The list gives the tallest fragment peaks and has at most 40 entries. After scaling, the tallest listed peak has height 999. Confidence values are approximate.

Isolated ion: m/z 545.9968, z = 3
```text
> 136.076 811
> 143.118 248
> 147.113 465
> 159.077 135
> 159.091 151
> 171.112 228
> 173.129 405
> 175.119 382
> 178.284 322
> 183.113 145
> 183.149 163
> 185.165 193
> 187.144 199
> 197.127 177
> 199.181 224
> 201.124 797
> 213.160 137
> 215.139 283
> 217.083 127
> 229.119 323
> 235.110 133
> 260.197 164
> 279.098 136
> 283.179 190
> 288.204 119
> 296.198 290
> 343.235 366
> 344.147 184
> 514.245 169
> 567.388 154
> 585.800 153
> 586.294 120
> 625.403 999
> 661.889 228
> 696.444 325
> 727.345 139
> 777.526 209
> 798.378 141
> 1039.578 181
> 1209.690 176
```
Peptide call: ISLLGLN(deam)DLAPGKPVK
Reliability: strong, 95%
Also possible: none found
Molecular formula: C75H130N18O22; Monoisotopic mass: 1634.9607 Da; Precursor mass error: +4.8 ppm; Matched intensity: 55%; Cleavages seen: 8 of 15; Measured neutral mass: 1634.969 Da; Order taken from the database: I1-S2, G5-L6, N7-L9, P11-K13, P14-V15
Explained peaks:
```text
> 136.076 811 none
> 143.118 248 internal LG-28
> 147.113 465 y1
> 159.077 135 none
> 159.091 151 none
> 171.112 228 internal LG
> 173.129 405 a2
> 175.119 382 none
> 178.284 322 none
> 183.113 145 b2-18
> 183.149 163 none
> 185.165 193 none
> 187.144 199 none
> 197.127 177 internal PV
> 199.181 224 none
> 201.124 797 b2
> 213.160 137 none
> 215.139 283 none
> 217.083 127 none
> 229.119 323 internal LN(deam)
> 235.110 133 none
> 260.197 164 none
> 279.098 136 none
> 283.179 190 internal PGK
> 288.204 119 none
> 296.198 290 b3-18
> 343.235 366 y3
> 344.147 184 internal LN(deam)D
> 514.245 169 none
> 567.388 154 none
> 585.800 153 none
> 586.294 120 none
> 625.403 999 y6
> 661.889 228 y13(2+)
> 696.444 325 y7
> 727.345 139 none
> 777.526 209 none
> 798.378 141 none
> 1039.578 181 y10
> 1209.690 176 y12
```

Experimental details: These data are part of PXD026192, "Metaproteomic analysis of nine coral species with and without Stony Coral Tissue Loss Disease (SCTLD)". Metaproteomic survey of the coral holobiont in nine reef-building coral species sampled as apparently healthy colonies or colonies with Stony Coral Tissue Loss Disease (SCTLD), to find molecular traits of disease progression shared across species. The runs here cover six species. The protease used was trypsin. The instrument was Orbitrap Fusion Lumos.